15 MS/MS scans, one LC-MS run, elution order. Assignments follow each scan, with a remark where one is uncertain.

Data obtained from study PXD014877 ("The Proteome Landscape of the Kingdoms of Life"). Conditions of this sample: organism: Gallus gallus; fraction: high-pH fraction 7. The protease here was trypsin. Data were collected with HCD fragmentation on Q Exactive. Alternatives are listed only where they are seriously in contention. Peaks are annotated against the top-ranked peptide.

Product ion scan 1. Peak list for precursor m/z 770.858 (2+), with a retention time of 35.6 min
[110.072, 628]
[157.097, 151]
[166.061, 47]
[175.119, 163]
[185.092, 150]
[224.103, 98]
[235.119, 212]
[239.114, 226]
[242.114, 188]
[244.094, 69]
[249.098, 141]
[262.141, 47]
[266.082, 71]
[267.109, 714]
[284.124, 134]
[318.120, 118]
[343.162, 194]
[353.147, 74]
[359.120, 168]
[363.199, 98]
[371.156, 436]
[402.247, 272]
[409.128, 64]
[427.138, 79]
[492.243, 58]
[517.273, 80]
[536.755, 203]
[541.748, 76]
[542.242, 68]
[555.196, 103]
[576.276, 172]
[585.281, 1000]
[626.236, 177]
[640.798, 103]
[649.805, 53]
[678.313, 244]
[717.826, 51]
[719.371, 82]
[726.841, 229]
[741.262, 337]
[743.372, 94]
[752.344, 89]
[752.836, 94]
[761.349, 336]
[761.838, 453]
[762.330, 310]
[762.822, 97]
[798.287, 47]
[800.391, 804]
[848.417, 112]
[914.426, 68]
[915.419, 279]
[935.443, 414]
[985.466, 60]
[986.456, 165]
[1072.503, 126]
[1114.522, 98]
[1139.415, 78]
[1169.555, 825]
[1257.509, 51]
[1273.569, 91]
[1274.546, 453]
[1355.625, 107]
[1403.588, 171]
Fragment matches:
175.12: y1 +R
363.20: y3 +TS
492.24: y4 +E
719.37: y6 +NI
848.42: y7 +E
935.44: y8 +S
1072.50: y9 +H
536.76: y9(2+)
1169.56: y10 +P
585.28: y10(2+)
649.81: y11(2+) +E
1355.63: y12 +G
678.31: y12(2+)
726.84: y13(2+) +P
185.09: b2 +SP
242.11: b3 +G
371.16: b4 +E
576.28: y10-18(2+)
640.80: y11-18(2+)
224.10: b3-18
353.15: b4-18
157.10: a2
343.16: a4
761.35: parent-18(2+)
761.84: parent-17(2+)
235.12: int PH
244.09: int EN
284.12: int PGE
110.07: immonium H
Likeliest peptide: SPGEPHSENIETSR selected as M+1
Estimated confidence: 0.99
Runners-up: n/a

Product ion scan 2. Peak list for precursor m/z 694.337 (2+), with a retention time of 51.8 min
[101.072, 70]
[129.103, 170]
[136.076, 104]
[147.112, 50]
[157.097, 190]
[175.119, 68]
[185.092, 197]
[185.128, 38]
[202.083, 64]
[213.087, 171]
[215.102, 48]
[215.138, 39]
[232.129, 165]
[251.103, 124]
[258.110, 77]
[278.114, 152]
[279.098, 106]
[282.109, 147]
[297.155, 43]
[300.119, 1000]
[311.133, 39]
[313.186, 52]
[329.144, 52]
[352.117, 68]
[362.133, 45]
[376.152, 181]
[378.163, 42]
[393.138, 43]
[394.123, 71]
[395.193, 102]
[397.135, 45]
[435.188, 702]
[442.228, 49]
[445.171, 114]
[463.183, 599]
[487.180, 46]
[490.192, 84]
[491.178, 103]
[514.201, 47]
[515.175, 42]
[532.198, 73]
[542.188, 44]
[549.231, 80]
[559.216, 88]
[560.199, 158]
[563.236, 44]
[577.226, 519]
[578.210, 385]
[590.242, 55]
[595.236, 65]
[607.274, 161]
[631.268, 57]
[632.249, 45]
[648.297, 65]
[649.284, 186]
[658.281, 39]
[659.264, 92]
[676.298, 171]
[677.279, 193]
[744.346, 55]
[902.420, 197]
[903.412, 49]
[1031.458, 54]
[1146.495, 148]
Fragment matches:
175.12: y1 +R
563.24: y5
902.42: y8 +PLE
1031.46: y9 +E
1146.50: y10 +D
607.27: b11(2+)
Likeliest peptide: KIDEPLEGSEDR
Estimated confidence: 0.70
Runners-up: n/a

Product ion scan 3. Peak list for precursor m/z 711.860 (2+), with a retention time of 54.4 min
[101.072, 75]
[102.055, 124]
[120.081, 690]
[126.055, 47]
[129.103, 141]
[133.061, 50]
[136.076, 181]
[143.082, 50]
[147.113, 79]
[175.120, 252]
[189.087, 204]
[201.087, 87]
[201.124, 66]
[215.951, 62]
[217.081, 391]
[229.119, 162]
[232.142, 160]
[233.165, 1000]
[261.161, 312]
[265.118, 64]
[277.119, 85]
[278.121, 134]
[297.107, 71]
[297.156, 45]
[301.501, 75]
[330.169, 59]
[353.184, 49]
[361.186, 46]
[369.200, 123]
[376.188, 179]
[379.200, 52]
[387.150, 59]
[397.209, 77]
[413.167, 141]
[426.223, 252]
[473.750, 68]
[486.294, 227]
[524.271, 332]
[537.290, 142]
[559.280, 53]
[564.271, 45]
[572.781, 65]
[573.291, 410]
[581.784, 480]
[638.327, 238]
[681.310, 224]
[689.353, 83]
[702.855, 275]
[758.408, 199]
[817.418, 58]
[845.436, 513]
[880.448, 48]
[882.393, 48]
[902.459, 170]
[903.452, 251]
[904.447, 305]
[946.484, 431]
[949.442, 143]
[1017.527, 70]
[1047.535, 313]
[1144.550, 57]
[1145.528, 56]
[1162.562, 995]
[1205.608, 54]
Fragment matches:
175.12: y1 +R
232.14: y2 +G
369.20: y3 +H
426.22: y4 +G
573.29: y5 +F
758.41: y6 +K[Carbamidomethyl]
845.44: y7 +S
946.48: y8 +T
473.75: y8(2+)
1047.54: y9 +T
524.27: y9(2+)
1162.56: y10 +D
581.78: y10(2+)
638.33: y11(2+) +I
261.16: b2 +FI
376.19: b3 +D
1144.55: y10-18
1145.53: y10-17
572.78: y10-18(2+)
233.17: a2
702.86: parent-18(2+)
189.09: int TS
201.12: int ID-28
217.08: int DT
229.12: int ID
330.17: int IDT
120.08: immonium F
Likeliest peptide: FIDTTSK[Carbamidomethyl]FGHGR
Estimated confidence: 0.75
Runners-up: n/a

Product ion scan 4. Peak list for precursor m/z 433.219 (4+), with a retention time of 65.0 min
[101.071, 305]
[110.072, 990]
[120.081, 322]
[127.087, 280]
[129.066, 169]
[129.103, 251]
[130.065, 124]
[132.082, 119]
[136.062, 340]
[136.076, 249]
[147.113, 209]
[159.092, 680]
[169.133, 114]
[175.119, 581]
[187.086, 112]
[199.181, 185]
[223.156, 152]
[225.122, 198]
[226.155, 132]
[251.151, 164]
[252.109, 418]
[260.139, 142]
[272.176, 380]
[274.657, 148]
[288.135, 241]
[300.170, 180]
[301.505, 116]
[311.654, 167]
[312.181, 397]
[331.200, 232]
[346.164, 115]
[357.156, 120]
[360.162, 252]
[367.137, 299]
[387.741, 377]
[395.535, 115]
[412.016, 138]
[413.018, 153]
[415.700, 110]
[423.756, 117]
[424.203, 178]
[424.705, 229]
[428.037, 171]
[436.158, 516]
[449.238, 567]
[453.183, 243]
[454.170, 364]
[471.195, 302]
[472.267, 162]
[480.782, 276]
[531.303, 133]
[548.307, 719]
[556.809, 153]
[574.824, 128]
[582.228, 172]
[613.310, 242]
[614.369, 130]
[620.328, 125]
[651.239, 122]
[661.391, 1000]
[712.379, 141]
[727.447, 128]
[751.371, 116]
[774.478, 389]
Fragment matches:
175.12: y1 +R
312.18: y2 +H
449.24: y3 +H
225.12: y3(2+)
548.31: y4 +V
274.66: y4(2+)
661.39: y5 +I
331.20: y5(2+)
774.48: y6 +I
387.74: y6(2+)
480.78: y7(2+) +W
531.30: y8(2+) +T
574.82: y9(2+) +S
252.11: b2 +HN
367.14: b3 +N[Deamidated]
454.17: b4 +S
582.23: b5 +Q
472.27: y7-17(2+)
436.16: b4-18
260.14: int TW-28
272.18: int WI-28
288.14: int TW
300.17: int WI
101.07: immonium Q
110.07: immonium H
159.09: immonium W
Likeliest peptide: HNN[Deamidated]SQSTWIIVHHR
Estimated confidence: 0.90
Runners-up: HN[Deamidated]NSQSTWIIVHHR (0.10)
Too few site-determining ions to place the modification firmly.

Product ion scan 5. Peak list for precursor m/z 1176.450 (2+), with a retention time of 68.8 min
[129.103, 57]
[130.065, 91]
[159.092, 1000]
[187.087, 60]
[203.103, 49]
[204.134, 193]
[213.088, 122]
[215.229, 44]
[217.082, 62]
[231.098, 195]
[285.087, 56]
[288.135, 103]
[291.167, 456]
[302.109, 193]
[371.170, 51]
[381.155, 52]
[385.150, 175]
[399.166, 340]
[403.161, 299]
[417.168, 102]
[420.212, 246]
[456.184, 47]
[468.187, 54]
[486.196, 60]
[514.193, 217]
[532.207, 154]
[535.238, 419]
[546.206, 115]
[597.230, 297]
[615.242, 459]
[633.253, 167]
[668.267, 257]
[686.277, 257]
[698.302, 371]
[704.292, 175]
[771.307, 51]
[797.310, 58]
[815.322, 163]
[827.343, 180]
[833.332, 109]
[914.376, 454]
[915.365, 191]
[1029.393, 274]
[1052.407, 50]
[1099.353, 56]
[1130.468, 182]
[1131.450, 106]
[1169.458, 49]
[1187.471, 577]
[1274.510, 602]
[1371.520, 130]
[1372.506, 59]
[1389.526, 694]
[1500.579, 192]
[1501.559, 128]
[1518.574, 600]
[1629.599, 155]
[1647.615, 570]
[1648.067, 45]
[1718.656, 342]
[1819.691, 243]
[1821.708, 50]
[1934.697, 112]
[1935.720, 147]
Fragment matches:
204.13: y2 +GK
291.17: y3 +S
420.21: y4 +E
535.24: y5 +D
698.30: y6 +Y
827.34: y7 +E
914.38: y8 +S
1029.39: y9 +D
1187.47: y11 +GT
1274.51: y12 +S
1389.53: y13 +D
1518.57: y14 +E
1647.62: y15 +E
1718.66: y16 +A
1819.69: y17 +T
231.10: b2 +ET
532.21: b4 +WD
633.25: b5 +T
704.29: b6 +A
833.33: b7 +E
129.10: y1-18
1169.46: y11-18
1371.52: y13-18
1372.51: y13-17
1500.58: y14-18
1501.56: y14-17
1629.60: y15-18
1052.41: y19-17(2+)
213.09: b2-18
399.17: b3-18
514.19: b4-18
615.24: b5-18
686.28: b6-18
815.32: b7-18
203.10: a2
217.08: int DT
288.14: int TW
385.15: int TWD-18
403.16: int TWD
159.09: immonium W
Likeliest peptide: ETWDTAEEDSGTDSEYDESGK selected as M+1
Estimated confidence: 0.99
Runners-up: n/a

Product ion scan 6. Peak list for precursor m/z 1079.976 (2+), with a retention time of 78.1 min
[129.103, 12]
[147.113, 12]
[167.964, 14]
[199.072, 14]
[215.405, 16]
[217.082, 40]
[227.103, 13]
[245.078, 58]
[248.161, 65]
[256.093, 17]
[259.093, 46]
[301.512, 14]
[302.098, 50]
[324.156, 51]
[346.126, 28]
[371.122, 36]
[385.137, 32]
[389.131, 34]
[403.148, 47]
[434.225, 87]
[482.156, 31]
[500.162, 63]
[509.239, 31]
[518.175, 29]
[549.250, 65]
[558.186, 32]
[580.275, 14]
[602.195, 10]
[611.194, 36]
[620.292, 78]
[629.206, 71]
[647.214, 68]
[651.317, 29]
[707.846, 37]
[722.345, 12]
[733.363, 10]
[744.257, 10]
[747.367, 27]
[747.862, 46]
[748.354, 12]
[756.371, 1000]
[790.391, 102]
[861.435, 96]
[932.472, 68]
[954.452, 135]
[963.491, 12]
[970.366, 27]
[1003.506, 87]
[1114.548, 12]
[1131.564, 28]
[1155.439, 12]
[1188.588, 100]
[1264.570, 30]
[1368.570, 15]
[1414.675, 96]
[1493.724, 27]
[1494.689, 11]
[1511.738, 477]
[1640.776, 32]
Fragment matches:
147.11: y1 +K
248.16: y2 +T
434.23: y4 +GE
549.25: y5 +N[Deamidated]
620.29: y6 +A
790.39: y8 +GL
861.44: y9 +A
932.47: y10 +A
1003.51: y11 +A
1131.56: y12 +Q
1188.59: y13 +G
1414.68: y15 +PE
707.85: y15(2+)
1511.74: y16 +P
756.37: y16(2+)
1640.78: y17 +E
245.08: b2 +DE
302.10: b3 +G
389.13: b4 +S
518.18: b5 +E
647.21: b6 +E
970.37: b9 +PPE
1155.44: b11 +GQ
1368.57: b14 +AAA
129.10: y1-18
1114.55: y12-17
1493.72: y16-18
747.37: y16-18(2+)
747.86: y16-17(2+)
371.12: b4-18
500.16: b5-18
629.21: b6-18
217.08: a2
227.10: int EP
259.09: int EE
324.16: int EPP
346.13: int SEE
403.15: int EGSE
509.24: int PPEGQ
580.28: int PPEGQA
Likeliest peptide: DEGSEEPPEGQAAAGLAN[Deamidated]GETK selected as M+1
Estimated confidence: 0.90
Runners-up: n/a

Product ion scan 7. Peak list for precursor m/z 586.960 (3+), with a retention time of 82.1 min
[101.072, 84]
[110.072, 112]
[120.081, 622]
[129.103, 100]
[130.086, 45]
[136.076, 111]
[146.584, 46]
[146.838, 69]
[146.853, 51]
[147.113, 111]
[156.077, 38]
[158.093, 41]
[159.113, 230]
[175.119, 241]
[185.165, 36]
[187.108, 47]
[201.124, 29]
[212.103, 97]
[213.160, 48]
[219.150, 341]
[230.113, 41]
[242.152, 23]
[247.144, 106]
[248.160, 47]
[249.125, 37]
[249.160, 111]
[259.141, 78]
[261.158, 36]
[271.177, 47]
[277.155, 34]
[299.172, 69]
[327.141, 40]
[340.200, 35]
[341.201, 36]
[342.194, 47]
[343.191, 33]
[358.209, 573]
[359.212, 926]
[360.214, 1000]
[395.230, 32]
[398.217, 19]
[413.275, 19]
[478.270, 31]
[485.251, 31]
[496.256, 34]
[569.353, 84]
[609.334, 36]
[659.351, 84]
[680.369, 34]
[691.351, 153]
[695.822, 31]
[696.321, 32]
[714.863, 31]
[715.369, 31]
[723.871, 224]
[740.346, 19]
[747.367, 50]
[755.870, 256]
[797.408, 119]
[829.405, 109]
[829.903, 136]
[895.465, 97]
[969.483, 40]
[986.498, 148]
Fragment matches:
147.11: y1 +K
248.16: y2 +T
395.23: y3 +F
691.35: y12(2+)
755.87: y13(2+) +E
829.41: y14(2+) +F
247.14: b2 +VF
129.10: y1-18
130.09: y1-17
478.27: y4-64
659.35: y12-64(2+)
723.87: y13-64(2+)
797.41: y14-64(2+)
219.15: a2
120.08: immonium F
829.90: y14(2+) iso1
Likeliest peptide: VFEGNRPTNSIM[Oxidation]FTK selected as M+2
Estimated confidence: 0.75
Runners-up: n/a

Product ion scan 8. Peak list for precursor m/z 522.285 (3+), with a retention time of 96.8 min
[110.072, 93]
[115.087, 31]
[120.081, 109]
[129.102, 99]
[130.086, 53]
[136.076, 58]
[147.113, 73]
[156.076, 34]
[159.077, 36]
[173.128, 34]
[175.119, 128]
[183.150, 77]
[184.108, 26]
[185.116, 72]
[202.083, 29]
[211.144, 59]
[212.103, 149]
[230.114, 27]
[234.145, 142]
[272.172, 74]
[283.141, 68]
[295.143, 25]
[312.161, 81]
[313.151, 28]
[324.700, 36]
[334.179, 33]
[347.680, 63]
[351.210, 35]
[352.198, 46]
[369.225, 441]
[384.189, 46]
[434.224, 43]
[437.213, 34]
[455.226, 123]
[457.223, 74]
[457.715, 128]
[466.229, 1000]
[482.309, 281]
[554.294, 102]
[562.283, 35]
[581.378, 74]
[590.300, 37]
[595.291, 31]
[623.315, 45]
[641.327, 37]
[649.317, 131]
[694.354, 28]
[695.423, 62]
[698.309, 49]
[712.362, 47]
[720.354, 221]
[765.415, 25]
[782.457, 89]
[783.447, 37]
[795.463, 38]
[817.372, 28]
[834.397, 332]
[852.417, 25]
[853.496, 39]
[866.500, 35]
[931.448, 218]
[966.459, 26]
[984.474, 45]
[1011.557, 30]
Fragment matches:
175.12: y1 +R
272.17: y2 +P
369.23: y3 +P
185.12: y3(2+)
482.31: y4 +I
581.38: y5 +V
695.42: y6 +N
782.46: y7 +S
853.50: y8 +A
1011.56: y10 +SA
313.15: b4
384.19: b5 +A
455.23: b6 +A
554.29: b7 +V
641.33: b8 +S
712.36: b9 +A
984.47: b12 +ASN
352.20: y3-17
295.14: b4-18
437.21: b6-18
623.32: b8-18
694.35: b9-18
852.42: b11-18
966.46: b12-18
212.10: int SAA-18
230.11: int SAA
Likeliest peptide: PGSAAAVSAASNVIPPR
Estimated confidence: 0.99
Runners-up: n/a

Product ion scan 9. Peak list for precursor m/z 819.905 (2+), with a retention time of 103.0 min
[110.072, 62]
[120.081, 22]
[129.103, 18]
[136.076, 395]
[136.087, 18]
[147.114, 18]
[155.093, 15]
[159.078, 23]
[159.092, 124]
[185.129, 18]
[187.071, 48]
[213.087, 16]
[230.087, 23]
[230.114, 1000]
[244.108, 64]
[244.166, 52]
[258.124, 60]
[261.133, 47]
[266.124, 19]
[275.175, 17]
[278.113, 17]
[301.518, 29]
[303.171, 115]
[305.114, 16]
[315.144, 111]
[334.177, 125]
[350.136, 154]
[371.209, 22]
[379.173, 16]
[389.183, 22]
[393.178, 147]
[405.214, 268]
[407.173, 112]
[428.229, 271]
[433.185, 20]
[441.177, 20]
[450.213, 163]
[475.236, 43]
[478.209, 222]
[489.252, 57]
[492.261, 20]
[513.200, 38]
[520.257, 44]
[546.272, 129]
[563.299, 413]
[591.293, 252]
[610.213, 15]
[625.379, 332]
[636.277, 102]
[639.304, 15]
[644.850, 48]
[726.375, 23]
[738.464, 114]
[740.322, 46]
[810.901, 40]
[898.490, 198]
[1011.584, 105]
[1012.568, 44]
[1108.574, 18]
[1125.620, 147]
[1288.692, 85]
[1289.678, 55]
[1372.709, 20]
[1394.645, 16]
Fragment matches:
147.11: y1 +K
244.17: y2 +P
625.38: y5 +PQR
738.46: y6 +L
898.49: y7 +C[Carbamidomethyl]
1011.58: y8 +L
1125.62: y9 +N
1288.69: y10 +Y
644.85: y10(2+)
726.38: y11(2+) +Y
187.07: b2 +DA
350.14: b3 +Y
513.20: b4 +Y
740.32: b6 +NL
1394.65: b11
129.10: y1-18
1108.57: y9-17
610.21: b5-17
159.08: a2
810.90: parent-17(2+)
441.18: int YYN
136.08: immonium Y
Likeliest peptide: DAYYNLC[Carbamidomethyl]LPQRPK selected as M+1
Estimated confidence: 0.90
Runners-up: n/a

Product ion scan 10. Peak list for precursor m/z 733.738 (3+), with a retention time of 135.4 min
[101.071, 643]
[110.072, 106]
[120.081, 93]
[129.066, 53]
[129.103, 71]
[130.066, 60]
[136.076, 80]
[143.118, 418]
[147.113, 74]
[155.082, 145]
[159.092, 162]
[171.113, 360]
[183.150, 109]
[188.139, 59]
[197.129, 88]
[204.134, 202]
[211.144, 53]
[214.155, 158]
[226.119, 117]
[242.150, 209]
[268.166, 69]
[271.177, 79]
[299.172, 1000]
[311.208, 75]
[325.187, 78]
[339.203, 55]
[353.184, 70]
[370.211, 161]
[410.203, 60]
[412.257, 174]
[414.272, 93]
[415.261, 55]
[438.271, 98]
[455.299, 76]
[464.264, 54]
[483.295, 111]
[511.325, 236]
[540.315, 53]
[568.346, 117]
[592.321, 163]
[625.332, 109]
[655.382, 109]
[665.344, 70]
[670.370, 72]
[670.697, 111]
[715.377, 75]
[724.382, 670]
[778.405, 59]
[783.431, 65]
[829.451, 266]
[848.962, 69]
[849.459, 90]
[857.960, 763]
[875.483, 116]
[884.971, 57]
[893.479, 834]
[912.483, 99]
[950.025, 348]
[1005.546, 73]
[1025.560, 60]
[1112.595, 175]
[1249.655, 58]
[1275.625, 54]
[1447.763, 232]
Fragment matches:
147.11: y1 +K
204.13: y2 +G
414.27: y4 +PI
511.33: y5 +P
568.35: y6 +G
655.38: y7 +S
783.43: y8 +Q
912.48: y9 +E
1025.56: y10 +L
1112.60: y11 +S
1249.66: y12 +H
625.33: y12(2+)
1447.76: y14 +PT
724.38: y14(2+)
829.45: y16(2+) +PL
857.96: y17(2+) +G
893.48: y18(2+) +A
950.03: y19(2+) +I
171.11: b2 +GL
299.17: b3 +Q
412.26: b4 +I
483.30: b5 +A
540.32: b6 +G
129.10: y1-18
715.38: y14-18(2+)
848.96: y17-18(2+)
884.97: y18-17(2+)
1005.55: y20-17(2+)
143.12: a2
271.18: a3
455.30: a5
129.07: int AG
155.08: int GP
183.15: int PL-28
211.14: int PL
214.16: int LQ-28
226.12: int AGP
242.15: int LQ
268.17: int GPL
339.20: int IAGP
370.21: int QIAG
101.07: immonium Q
110.07: immonium H
849.46: y17-18(2+) iso1
Likeliest peptide: GLQIAGPLPTHSLEQSGPPIGK selected as M+2
Estimated confidence: 0.99
Runners-up: n/a

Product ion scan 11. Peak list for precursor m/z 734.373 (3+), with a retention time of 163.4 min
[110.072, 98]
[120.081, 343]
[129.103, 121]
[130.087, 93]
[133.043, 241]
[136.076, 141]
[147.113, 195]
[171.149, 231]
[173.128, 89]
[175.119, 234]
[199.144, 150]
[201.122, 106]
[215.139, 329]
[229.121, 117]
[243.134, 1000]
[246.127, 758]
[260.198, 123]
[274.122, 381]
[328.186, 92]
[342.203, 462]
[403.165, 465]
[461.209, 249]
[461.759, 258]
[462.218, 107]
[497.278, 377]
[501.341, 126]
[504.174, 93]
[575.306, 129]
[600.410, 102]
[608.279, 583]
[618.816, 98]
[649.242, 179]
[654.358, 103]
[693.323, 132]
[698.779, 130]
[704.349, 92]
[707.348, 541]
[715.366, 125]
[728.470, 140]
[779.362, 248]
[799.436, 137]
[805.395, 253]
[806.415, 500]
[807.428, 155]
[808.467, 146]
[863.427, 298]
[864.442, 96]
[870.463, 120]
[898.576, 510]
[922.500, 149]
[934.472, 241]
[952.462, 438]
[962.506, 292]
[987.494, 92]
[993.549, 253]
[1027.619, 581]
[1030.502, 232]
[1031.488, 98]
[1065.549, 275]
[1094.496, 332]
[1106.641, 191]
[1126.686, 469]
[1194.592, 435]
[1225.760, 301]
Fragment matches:
175.12: y1 +R
693.32: y5
806.42: y6 +L
863.43: y7 +G
934.47: y8 +A
1094.50: y9 +C[Carbamidomethyl]
808.47: b7
922.50: b8 +N
461.76: b8(2+)
993.55: b9 +A
497.28: b9(2+)
1106.64: b10 +L
799.44: y7-64
870.46: y8-64
1030.50: y9-64
133.04: immonium C(cam)
Likeliest peptide: LQRPEALNALC[Carbamidomethyl]AGLM[Oxidation]EELR selected as M+1
Estimated confidence: 0.90
Runners-up: n/a

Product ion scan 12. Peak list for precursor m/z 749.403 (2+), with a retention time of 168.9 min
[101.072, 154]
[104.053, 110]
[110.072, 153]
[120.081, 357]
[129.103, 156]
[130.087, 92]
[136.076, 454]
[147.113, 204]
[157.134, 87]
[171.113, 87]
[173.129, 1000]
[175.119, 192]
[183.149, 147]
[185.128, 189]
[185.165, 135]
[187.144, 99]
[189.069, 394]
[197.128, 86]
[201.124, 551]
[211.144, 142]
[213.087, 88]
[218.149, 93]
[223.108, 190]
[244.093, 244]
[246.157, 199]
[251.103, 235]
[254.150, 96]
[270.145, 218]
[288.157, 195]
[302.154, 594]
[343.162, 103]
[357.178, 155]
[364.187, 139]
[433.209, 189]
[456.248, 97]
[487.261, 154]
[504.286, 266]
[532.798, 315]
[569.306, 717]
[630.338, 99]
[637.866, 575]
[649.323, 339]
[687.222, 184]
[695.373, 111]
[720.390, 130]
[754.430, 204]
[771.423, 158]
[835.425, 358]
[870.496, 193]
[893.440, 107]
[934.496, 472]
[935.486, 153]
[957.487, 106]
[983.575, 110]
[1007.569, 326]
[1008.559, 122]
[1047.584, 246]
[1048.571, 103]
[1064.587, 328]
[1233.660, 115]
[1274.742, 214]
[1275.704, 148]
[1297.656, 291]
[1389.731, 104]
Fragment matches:
147.11: y1 +K
720.39: y6
835.43: y7 +D
934.50: y8 +V
1047.58: y9 +L
1297.66: y11 +SY
201.12: b2 +SI
288.16: b3 +S
129.10: y1-18
130.09: y1-17
771.42: y7-64
870.50: y8-64
983.58: y9-64
270.15: b3-18
433.21: b4-18
173.13: a2
364.19: int ISY
104.05: immonium M
136.08: immonium Y
Likeliest peptide: SISYLVDLDM[Oxidation]VVK
Estimated confidence: 0.90
Runners-up: n/a

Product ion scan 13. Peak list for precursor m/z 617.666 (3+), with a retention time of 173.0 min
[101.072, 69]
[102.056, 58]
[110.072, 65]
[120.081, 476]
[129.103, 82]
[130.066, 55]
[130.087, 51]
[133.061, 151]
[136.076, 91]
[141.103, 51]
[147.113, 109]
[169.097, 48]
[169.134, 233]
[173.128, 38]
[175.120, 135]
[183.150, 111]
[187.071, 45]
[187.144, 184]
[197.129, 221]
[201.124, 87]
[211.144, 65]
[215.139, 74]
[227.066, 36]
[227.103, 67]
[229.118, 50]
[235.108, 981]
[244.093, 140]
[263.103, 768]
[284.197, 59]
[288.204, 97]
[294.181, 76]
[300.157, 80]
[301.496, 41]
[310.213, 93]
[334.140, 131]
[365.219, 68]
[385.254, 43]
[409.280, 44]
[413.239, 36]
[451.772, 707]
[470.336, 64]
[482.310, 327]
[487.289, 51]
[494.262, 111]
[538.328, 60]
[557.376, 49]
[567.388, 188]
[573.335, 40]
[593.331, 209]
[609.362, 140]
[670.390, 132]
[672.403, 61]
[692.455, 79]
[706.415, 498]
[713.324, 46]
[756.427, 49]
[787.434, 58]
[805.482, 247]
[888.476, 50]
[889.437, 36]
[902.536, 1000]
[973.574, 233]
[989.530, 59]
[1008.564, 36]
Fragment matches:
175.12: y1 +R
288.20: y2 +L
557.38: y5 +GVL
672.40: y6 +D
787.43: y7 +D
888.48: y8 +T
989.53: y9 +T
215.14: b2 +TL
197.13: b2-18
187.14: a2
120.08: immonium F
Likeliest peptide: TLFSTTPLTTDDGVLLR selected as M+1
Estimated confidence: 0.90
Runners-up: n/a

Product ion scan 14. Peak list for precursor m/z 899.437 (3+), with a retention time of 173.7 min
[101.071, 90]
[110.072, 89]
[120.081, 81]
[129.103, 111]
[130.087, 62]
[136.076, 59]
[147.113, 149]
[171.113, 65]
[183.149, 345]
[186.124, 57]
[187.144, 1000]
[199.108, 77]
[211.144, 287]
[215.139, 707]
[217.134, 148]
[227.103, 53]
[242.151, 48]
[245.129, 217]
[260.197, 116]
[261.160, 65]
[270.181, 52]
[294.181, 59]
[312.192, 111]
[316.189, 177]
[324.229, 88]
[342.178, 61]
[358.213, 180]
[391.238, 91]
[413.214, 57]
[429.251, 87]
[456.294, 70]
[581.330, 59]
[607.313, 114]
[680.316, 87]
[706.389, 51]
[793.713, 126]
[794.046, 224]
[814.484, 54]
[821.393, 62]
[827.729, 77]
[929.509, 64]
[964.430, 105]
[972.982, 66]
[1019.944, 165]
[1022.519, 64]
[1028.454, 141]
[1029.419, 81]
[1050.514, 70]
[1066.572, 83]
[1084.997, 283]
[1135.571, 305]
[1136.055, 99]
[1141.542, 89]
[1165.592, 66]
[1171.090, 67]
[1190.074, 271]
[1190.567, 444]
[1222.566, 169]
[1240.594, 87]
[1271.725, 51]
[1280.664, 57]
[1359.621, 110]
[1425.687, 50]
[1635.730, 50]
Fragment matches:
147.11: y1 +K
260.20: y2 +L
391.24: y3 +M
607.31: y5 +SE
706.39: y6 +V
1050.51: y9 +TNE
1222.57: y11 +GD
1359.62: y12 +H
680.32: y12(2+)
1635.73: y14 +FE
964.43: y16(2+) +EY
1028.45: y17(2+) +Q
1085.00: y18(2+) +I
1141.54: y19(2+) +I
1190.07: y20(2+) +P
793.71: y20(3+)
1240.59: y21(2+) +T
215.14: b2 +TL
316.19: b3 +T
129.10: y1-18
130.09: y1-17
1019.94: y17-17(2+)
187.14: a2
171.11: int TP-28
183.15: int PI-28
199.11: int TP
211.14: int PI
242.15: int IQ
294.18: int LTP-18
312.19: int LTP
324.23: int PII
581.33: int PIIQE
101.07: immonium Q
110.07: immonium H
120.08: immonium F
136.08: immonium Y
794.05: y20(3+) iso1
1190.57: y20(2+) iso1
Likeliest peptide: TLTPIIQEYFEHGDTNEVSEMLK selected as M+2
Estimated confidence: 0.99
Runners-up: n/a

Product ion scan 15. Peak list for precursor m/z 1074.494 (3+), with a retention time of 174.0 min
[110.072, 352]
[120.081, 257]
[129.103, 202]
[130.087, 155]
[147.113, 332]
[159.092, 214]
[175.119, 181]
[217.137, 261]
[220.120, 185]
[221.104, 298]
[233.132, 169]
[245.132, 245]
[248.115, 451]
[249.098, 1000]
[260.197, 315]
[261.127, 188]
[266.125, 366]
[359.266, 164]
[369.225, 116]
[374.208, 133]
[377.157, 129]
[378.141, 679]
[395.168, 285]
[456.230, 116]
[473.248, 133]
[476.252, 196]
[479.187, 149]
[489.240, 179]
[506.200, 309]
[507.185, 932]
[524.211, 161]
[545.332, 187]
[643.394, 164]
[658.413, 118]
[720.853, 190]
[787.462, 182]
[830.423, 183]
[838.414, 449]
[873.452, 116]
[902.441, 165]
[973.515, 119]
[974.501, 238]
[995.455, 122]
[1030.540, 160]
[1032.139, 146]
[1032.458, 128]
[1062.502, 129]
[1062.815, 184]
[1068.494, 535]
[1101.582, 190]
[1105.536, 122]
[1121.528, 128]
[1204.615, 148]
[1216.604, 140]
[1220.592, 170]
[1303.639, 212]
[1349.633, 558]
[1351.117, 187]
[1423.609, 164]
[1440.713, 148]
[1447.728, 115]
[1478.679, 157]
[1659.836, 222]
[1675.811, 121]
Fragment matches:
147.11: y1 +K
260.20: y2 +I
359.27: y3 +V
545.33: y5 +GE
658.41: y6 +L
787.46: y7 +E
973.52: y9 +AD
1030.54: y10 +G
1101.58: y11 +A
1216.60: y12 +D
1303.64: y13 +S
1440.71: y14 +H
720.85: y14(2+)
995.46: y18(2+)
1349.63: y24(2+)
1478.68: y26(2+) +EE
266.13: b2 +QH
395.17: b3 +E
524.21: b4 +E
129.10: y1-18
130.09: y1-17
248.12: b2-18
249.10: b2-17
377.16: b3-18
378.14: b3-17
506.20: b4-18
507.19: b4-17
1068.49: parent-18(3+)
110.07: immonium H
120.08: immonium F
159.09: immonium W
Likeliest peptide: QHEEPESFFTWFTDHSDAGADELGEVIK
Estimated confidence: 0.90
Runners-up: n/a